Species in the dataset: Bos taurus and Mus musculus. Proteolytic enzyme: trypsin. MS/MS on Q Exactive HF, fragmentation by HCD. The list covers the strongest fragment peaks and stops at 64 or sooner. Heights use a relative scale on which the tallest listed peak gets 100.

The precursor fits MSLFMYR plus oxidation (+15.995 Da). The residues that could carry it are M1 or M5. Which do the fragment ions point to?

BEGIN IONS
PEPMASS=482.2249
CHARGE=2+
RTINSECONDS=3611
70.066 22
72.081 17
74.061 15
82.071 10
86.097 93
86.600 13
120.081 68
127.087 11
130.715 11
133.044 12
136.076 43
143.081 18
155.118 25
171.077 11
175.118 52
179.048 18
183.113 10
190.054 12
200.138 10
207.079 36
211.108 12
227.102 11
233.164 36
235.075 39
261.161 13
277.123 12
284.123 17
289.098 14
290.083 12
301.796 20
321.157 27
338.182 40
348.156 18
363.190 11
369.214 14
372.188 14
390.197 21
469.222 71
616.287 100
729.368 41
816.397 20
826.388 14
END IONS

y3 at 469.222, y4 at 616.287 and y5 at 729.368 can be explained by M1 but not by M5. The peptide is M(+15.99)SLFMYR; the site is M1.

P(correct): 0.99
Peak assignments:
imm. L/I: 86.097
imm. F: 120.081
imm. Y: 136.076
b2-CH4SO: 171.077
y1: 175.118
a2: 207.079
b2: 235.075
y2-NH3: 321.157
y2: 338.182
b3: 348.156
y3: 469.222
y4: 616.287
y5: 729.368
y6: 816.397